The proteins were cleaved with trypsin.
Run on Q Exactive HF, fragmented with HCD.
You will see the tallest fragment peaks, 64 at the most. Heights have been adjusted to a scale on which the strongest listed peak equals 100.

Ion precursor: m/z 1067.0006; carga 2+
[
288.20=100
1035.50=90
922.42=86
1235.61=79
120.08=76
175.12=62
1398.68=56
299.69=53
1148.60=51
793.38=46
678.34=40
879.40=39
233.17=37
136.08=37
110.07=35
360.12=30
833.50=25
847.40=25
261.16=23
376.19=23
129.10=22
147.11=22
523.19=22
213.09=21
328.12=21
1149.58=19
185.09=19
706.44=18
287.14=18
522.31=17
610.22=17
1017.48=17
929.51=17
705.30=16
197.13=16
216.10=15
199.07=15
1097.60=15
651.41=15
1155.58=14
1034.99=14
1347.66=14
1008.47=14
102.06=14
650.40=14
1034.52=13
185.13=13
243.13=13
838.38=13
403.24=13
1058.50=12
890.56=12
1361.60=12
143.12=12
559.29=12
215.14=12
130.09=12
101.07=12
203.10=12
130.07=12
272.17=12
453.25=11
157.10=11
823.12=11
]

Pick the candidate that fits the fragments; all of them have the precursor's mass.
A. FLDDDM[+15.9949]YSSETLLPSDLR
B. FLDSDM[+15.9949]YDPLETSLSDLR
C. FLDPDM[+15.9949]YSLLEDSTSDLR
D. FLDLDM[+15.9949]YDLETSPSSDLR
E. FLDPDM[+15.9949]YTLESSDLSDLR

The answer is C. b and y ion matches: 6 for A, 6 for B, 13 for C, 6 for D and 8 for E.

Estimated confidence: high
Peak identities: immonium E (102.06), immonium F (120.08), immonium Y (136.08), y1+ (175.12), int. DP-CO (185.09), int. DP (213.09), int. LE-CO (215.14), a2+ (233.17), int. LE (243.13), b2+ (261.16), y2+ (288.20), int. DPD (328.12), int. PDM[+15.9949] (360.12), b3+ (376.19), y3+ (403.24), int. PDM[+15.9949]Y (523.19), int. PDM[+15.9949]YS (610.22), y6+ (678.34), y7+ (793.38), y15-CH4SO++ (847.40), y15++ (879.40), y8+ (922.42), y9-H2O+ (1017.48), precursor-CH4SO++ (1034.99), y9+ (1035.50), precursor-NH3++ (1058.50), y10+ (1148.60), y11+ (1235.61), y12+ (1398.68)